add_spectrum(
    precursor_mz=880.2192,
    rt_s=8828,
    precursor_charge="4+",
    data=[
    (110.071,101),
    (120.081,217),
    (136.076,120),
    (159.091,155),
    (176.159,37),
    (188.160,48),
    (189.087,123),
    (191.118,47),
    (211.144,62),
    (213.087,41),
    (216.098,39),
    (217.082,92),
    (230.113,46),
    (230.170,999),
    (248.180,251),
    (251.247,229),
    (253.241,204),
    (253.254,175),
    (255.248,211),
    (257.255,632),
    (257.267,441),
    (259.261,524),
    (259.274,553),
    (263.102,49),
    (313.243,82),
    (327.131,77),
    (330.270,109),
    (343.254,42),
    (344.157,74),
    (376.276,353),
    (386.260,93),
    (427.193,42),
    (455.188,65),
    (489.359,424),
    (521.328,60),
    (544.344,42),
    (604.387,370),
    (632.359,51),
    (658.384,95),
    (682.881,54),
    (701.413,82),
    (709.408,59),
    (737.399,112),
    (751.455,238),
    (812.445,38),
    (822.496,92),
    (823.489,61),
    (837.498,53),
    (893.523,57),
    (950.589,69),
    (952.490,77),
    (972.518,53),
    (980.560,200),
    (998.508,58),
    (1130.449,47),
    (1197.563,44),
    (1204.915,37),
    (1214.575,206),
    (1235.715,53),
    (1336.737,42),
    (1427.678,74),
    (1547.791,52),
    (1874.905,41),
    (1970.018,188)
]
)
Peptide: SEYK(+229.16)TNFDVNWK(+229.16)PDNQISAAFDLK(+229.16)
Confidence: 99%
Other candidates: none
Precursor mass error: -0.6 ppm; Bonds covered: 12 of 23; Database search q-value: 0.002; From protein: Vitellinogen open beta-sheet domain-containing protein (MGAL_10B011716, A0A8B6HL13); Precursor neutral mass: 3516.848 Da; Order not fixed by the main ion series: S1-E2, Y3-K4, T5-N6, F7-D8, V9-N10, W11-I17
Identified fragments:
  230.170 whole tag
  489.359 y2
  604.387 y3
  376.276 y1
  751.455 y4
  120.081 immonium F
  1214.575 b8
  980.560 y7
  159.091 immonium W
  189.087 a2
  136.076 immonium Y
  737.399 b4
  658.384 int(NWK(+229.16))
  217.082 b2
  822.496 y5
  327.131 int(PDN)
  952.490 b6
  1427.678 b10
  455.188 int(PDNQ)
  709.408 a4
  893.523 y6
  230.113 int(SAA)
  1197.563 b8-NH3

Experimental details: The analysed material came from Mytilus galloprovincialis. Sample conditions: material: oocytes; multiplexed conditions: seawater control, DMSO 1.5 M, ethylene glycol 1.5 M, each cryoprotectant with flash freezing or monitored slow freezing; fraction: 8. Digest: trypsin. MS used: LTQ Orbitrap Elite.